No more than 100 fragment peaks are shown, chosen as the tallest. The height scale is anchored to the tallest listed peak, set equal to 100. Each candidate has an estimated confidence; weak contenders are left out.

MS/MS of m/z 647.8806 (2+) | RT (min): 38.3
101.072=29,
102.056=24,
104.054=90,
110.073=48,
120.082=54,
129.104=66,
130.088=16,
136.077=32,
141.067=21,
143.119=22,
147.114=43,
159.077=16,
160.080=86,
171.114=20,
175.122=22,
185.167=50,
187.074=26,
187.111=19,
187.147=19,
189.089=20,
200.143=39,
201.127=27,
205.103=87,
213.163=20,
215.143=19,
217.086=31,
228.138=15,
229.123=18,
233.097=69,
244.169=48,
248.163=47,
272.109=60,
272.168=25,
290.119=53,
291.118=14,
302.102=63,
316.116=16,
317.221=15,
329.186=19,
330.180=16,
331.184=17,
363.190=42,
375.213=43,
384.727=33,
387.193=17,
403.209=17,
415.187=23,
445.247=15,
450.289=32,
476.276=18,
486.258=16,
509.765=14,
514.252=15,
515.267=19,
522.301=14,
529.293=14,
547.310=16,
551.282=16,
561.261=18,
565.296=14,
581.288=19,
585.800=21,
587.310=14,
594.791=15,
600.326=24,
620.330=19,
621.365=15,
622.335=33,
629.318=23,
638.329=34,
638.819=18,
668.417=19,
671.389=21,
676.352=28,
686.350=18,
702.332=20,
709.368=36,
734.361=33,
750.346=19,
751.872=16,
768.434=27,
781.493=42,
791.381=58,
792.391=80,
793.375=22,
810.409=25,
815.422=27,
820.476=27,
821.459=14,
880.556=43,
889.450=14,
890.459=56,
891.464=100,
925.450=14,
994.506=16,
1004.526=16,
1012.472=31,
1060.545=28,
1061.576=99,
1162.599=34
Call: GEDIVITAHVLK, 70%; or anything else, 30%
Measured neutral mass: 1293.747 Da
Peak labels: 102.056 is imm E | 110.073 is imm H | 129.104 is y1-H2O | 130.088 is y1-NH3 | 147.114 is y1 | 159.077 is a2 | 187.074 is b2 | 302.102 is b3 | 387.193 is a4 | 415.187 is b4 | 486.258 is a5 | 514.252 is b5 | 668.417 is y6 | 781.493 is y7 | 880.556 is y8

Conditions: Species of origin: Homo sapiens. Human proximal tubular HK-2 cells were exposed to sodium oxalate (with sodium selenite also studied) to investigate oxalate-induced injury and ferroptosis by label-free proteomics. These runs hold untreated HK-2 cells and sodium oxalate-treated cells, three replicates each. Conditions of this sample: strain: HK-2; material: cells. Digested with trypsin. Recorded with HCD fragmentation (instrument: Q Exactive).